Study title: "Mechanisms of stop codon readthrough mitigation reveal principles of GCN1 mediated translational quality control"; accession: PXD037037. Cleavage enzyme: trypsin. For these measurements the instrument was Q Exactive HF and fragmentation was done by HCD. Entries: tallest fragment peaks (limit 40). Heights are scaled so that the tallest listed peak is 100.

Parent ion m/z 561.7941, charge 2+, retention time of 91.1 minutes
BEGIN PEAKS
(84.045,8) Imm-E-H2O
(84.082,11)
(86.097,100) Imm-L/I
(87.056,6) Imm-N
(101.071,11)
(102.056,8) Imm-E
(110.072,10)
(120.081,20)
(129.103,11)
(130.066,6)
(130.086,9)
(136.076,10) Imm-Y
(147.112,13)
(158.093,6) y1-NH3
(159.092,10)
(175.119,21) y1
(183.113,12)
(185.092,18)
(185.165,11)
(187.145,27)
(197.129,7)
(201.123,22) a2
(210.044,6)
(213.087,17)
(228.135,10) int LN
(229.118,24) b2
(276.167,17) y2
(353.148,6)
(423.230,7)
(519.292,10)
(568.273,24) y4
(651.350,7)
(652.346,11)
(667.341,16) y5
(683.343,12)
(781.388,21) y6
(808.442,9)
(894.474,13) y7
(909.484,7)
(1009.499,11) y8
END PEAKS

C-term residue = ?
Arginine, written R.

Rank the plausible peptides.
LDLNVYETR - 99%

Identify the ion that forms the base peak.
Identity of m/z 86.097: Imm-L/I - the immonium ion of leucine or isoleucine.

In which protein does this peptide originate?
Rac GTPase-activating protein 1 (cyk-4, Q9XUS9, Caenorhabditis elegans), residues 105 to 113.

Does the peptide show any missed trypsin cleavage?
No, none.

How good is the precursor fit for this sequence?
That is an error of +1.7 ppm, since the calculated m/z is 561.7931.